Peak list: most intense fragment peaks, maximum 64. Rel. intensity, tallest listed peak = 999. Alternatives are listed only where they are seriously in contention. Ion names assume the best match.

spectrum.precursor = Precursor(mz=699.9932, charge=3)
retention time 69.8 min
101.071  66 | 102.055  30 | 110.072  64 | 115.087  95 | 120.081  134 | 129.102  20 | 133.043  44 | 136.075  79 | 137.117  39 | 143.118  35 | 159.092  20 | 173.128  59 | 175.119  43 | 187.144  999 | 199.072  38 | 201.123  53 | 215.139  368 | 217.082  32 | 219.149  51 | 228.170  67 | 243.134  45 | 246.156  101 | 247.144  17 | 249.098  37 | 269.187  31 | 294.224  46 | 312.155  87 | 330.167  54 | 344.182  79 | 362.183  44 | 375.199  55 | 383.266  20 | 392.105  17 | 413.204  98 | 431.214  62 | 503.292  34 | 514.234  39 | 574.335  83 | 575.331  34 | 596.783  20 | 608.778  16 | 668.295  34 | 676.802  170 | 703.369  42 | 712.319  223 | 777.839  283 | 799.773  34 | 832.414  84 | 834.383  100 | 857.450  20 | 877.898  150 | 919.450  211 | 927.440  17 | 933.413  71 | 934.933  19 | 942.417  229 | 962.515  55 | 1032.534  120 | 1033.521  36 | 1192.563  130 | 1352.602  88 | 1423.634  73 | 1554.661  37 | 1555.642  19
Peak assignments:
102.055: imm E
133.043: imm C(cam)
173.128: int(SI-CO)
175.119: y1
187.144: a2
199.072: int(ES-H2O)
201.123: int(SI)
215.139: b2
217.082: int(ES)
243.134: int(LE)
246.156: y2
312.155: int(LES-H2O)
330.167: int(LES)
344.182: b3
375.199: y3
392.105: int(AC[Carbamidomethyl]C[Carbamidomethyl])
413.204: b4-H2O
431.214: b4
503.292: y4
574.335: y5
596.783: y10^2+
676.802: y11^2+
703.369: y6
712.319: y12^2+
777.839: y13^2+
832.414: y7
834.383: y14^2+
877.898: y15^2+
919.450: y8
933.413: y16-H2O^2+
942.417: y16^2+
1032.534: y9
1192.563: y10
1352.602: y11
1423.634: y12
1554.661: y13
Proposed peptide: TLESIMAC[Carbamidomethyl]C[Carbamidomethyl]LSEEAKEAR
Reliability: 99%
Runners-up: none close
Formula: C84H144N24O32S3; Calculated mass: 2096.9541 Da; Share of listed intensity explained: 79%; Source protein: Guanine nucleotide-binding protein G(q) subunit alpha (GNAQ, P50148); Residues: 2-19; Organism: Homo sapiens; Neutral mass: 2096.958 Da; Order not shown by the fragments: T1-L2

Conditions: Sample origin: Homo sapiens. Experimental condition: extract: whole proteome; method: triplex SILAC (light/medium/heavy), basic reversed-phase fractionation, Q Exactive; silac mix: light DMSO, medium lenalidomide 1 uM, heavy lenalidomide 10 uM; fraction: 04. Digestion of the proteins employed trypsin. MS/MS fragmentation: HCD.